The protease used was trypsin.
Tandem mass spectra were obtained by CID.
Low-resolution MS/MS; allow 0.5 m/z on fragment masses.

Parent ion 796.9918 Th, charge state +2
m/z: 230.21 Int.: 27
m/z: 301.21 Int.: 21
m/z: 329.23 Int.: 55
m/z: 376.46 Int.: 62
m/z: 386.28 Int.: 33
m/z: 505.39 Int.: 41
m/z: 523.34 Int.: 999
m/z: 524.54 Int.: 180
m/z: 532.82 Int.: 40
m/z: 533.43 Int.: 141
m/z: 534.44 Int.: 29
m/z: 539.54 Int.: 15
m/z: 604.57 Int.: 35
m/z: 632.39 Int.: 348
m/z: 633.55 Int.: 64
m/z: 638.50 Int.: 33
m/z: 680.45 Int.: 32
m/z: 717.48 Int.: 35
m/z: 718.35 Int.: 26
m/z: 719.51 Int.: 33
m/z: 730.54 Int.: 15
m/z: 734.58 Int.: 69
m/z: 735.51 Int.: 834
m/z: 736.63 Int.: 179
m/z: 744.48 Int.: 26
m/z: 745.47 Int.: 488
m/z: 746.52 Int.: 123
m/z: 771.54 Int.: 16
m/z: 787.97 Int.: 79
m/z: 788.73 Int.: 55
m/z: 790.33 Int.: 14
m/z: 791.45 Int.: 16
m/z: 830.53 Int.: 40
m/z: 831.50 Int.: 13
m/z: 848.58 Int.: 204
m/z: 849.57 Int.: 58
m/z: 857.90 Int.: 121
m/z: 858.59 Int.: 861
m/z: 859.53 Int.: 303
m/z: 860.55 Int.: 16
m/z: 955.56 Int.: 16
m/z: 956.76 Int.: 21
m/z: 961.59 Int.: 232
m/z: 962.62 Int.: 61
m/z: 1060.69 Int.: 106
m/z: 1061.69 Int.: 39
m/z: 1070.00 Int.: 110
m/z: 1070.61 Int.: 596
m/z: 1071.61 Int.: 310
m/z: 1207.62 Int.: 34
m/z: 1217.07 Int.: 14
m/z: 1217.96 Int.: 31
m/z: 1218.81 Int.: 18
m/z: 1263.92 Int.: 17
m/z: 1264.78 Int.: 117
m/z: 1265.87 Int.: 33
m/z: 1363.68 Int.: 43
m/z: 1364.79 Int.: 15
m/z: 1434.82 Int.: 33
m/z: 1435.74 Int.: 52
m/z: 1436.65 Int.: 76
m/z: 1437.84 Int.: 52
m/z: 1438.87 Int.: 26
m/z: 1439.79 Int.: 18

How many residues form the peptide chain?
Its length is 10 residues.

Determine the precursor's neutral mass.
1591.969 Da; that is (m/z − 1.00728) times 2.

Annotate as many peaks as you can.
301.21 -> a1; 329.23 -> b1; 376.46 -> y1; 386.28 -> b2; 523.34 -> y2; 533.43 -> b3; 534.44 -> b3 M+1; 632.39 -> b4; 633.55 -> b4 M+1; 638.50 -> y3; 735.51 -> y4; 736.63 -> y4 M+1; 745.47 -> b5; 746.52 -> b5 M+1; 787.97 -> precursor-H2O²⁺; 830.53 -> y5-H2O; 848.58 -> y5; 849.57 -> y5 M+1; 858.59 -> b6; 859.53 -> b6 M+1; 955.56 -> b7; 961.59 -> y6; 962.62 -> y6 M+1; 1060.69 -> y7; 1061.69 -> y7 M+1; 1070.61 -> b8; 1071.61 -> b8 M+1; 1207.62 -> y8; 1264.78 -> y9; 1265.87 -> y9 M+1

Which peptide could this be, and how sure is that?
[TMT6plex]-VGFVLLPDFK[TMT6plex] [99%]

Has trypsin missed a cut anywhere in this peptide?
The peptide contains none.

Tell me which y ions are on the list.
y1, y2, y3, y4, y5, y6, y7, y8 and y9.

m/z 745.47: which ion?
m/z 745.47 = b5; the first 5 residues (VGFVL), charge 1+.

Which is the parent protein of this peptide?
m7GpppX diphosphatase (DCPS, A0A671Y491), residues 192 to 201.